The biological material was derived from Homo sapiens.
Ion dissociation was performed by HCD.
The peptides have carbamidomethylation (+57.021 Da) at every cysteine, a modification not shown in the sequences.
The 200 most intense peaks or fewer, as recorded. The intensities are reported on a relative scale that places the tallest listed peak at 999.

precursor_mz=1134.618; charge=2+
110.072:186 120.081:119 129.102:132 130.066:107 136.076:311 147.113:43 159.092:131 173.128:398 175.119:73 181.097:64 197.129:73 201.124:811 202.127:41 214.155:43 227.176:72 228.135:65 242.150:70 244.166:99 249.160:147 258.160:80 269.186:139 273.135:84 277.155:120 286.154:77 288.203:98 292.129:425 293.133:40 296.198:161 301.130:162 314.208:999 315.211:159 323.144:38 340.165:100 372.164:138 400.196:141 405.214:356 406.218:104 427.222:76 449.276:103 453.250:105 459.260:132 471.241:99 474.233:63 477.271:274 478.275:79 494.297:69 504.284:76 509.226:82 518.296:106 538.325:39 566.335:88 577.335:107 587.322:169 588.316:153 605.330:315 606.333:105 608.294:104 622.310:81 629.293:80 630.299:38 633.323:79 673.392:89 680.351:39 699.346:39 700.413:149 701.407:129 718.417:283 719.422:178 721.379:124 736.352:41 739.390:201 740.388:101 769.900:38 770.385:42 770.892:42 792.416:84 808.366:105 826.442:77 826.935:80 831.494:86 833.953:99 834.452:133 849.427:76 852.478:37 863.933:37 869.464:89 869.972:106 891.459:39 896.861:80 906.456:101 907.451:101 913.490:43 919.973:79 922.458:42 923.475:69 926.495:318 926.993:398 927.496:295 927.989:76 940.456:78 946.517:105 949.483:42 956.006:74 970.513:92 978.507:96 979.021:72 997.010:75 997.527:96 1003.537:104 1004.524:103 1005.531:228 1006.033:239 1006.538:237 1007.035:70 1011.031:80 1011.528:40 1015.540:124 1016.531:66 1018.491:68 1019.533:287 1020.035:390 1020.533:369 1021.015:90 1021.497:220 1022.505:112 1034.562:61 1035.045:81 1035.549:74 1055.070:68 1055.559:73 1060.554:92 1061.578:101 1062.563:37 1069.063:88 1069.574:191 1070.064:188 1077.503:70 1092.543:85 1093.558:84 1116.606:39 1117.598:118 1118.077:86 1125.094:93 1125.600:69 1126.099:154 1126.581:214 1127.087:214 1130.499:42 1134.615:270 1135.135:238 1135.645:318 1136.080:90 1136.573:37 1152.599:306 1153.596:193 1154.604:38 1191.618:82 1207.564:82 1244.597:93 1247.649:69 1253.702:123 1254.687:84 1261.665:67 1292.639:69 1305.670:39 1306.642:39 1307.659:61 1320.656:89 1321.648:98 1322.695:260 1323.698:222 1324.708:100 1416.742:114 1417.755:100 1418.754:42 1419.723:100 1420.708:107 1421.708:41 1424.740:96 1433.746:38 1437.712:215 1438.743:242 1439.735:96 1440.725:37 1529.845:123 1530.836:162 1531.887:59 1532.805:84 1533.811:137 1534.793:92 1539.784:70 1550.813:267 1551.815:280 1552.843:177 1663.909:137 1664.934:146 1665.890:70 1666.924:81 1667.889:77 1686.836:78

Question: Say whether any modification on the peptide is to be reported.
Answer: No, none.

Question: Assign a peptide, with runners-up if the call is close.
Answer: SLLYQILDGIHYLHANWVL
Estimated confidence: 99%
Next best: none in contention

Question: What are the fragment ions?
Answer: 314.208 b(3), 201.124 b(2), 292.129 internal YQ, 173.128 a(2), 926.993 b(16) 2+ isotope, 1020.035 b(17) 2+ isotope, 1020.533 b(17) 2+ 2nd isotope, 405.214 internal LYQ, 926.495 b(16) 2+, 605.330 b(5), 136.076 immonium Y, 1152.599 y(9), 927.496 b(16) 2+ 2nd isotope, 1019.533 b(17) 2+, 718.417 b(6), 1551.815 y(13) isotope, 477.271 b(4), 1134.615 prec 2+, 1550.813 y(13), 1322.695 y(11), 1323.698 y(11) isotope, 1437.712 y(12), 739.390 y(6), 1153.596 y(9) isotope, 110.072 immonium H, 719.422 b(6) isotope, 587.322 b(5)-H2O, 1530.836 b(13) isotope, 301.130 internal HY, 296.198 b(3)-H2O, 315.211 b(3) isotope, 1126.099 prec-NH3 2+, 700.413 b(6)-H2O, 249.160 internal LY-CO, 400.196 internal NWV, 372.164 internal ANW, 1533.811 y(13)-NH3, 1663.909 y(14), 834.452 b(14) 2+ isotope, 459.260 b(4)-H2O, 159.092 immonium W, 1015.540 y(8), 1253.702 b(11), 1529.845 b(13), 277.155 internal LY, 1416.742 b(12), 577.335 a(5), 1420.708 y(12)-NH3, 518.296 internal LLYQ, 869.972 b(15) 2+ isotope, 606.333 b(5) isotope, 946.517 b(8), 406.218 internal LYQ isotope, 1003.537 b(9), 449.276 a(4), 740.388 y(6) isotope, 1324.708 y(11) 2nd isotope, 1417.755 b(12) isotope, 1419.723 y(12)-H2O, 833.953 b(14) 2+, 1060.554 b(18)-NH3 2+, 869.464 b(15) 2+, 1069.063 b(18) 2+, 831.494 b(7), 1532.805 y(13)-H2O, 273.135 internal HY-CO, 509.226 internal HANW, 1666.924 b(14), 258.160 internal WV-CO, 1011.031 b(17)-NH3 2+, 478.275 b(4) isotope, 286.154 internal WV, 227.176 internal LL, 242.150 internal QI, 1034.562 y(17) 2+, 214.155 internal QI-CO, 1418.754 b(12) 2nd isotope, 1421.708 y(12)-NH3 isotope, 202.127 b(2) isotope, 1011.528 b(17)-NH3 2+ isotope, 293.133 internal YQ isotope, 1305.670 y(11)-NH3, 323.144 internal HAN, 1154.604 y(9) 2nd isotope, 852.478 y(7)

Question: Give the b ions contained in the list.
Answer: b2, b3, b4, b5, b6, b7, b8, b9, b11, b12, b13, b14, b15, b16, b17 and b18.